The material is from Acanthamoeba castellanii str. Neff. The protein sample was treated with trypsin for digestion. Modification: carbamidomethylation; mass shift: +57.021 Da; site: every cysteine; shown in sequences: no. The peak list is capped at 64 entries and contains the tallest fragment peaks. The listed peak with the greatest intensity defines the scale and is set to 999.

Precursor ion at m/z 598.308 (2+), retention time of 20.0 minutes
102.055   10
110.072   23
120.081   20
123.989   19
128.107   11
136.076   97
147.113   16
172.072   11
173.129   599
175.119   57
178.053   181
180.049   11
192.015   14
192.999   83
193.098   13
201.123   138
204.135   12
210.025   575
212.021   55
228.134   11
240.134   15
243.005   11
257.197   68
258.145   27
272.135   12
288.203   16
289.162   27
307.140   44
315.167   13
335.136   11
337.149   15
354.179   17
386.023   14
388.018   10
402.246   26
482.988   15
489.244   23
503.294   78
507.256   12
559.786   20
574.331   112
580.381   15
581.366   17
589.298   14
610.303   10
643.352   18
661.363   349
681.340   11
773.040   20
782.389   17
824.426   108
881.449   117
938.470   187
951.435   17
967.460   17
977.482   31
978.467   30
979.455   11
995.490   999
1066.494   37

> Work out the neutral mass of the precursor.
1194.601 Da, obtained as 2 × (m/z − 1.00728).

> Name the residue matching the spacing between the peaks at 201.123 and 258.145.
It works out to 57.022, which fits glycine (G) (residue mass 57.021).

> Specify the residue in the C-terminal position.
Arginine, R.

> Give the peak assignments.
| m/z | ion |
|---|---|
| 175.119 | y1 |
| 289.162 | y2 |
| 402.246 | y3 |
| 503.294 | y4 |
| 574.331 | y5 |
| 661.363 | y6 |
| 824.426 | y7 |
| 881.449 | y8 |
| 938.470 | y9 |
| 995.490 | y10 |
| 201.123 | b2 |
| 258.145 | b3 |
| 315.167 | b4 |
| 272.135 | y2-NH3 |
| 643.352 | y6-H2O |
| 977.482 | y10-H2O |
| 978.467 | y10-NH3 |
| 489.244 | y10-H2O 2+ |
| 240.134 | b3-H2O |
| 354.179 | b5-H2O |
| 173.129 | a2 |
| 589.298 | precursor-H2O 2+ |
| 172.072 | int GGG |
| 228.134 | int LN |
| 335.136 | int GGGY |
| 136.076 | imm(Y) |

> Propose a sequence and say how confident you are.
SLGGGYSATLNR (99%)

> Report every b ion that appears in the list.
b2, b3 and b4.

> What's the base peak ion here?
The peak at m/z 995.490 belongs to y10, i.e. the last 10 residues (GGGYSATLNR), charge 1+.

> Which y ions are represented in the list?
y1, y2, y3, y4, y5, y6, y7, y8, y9 and y10.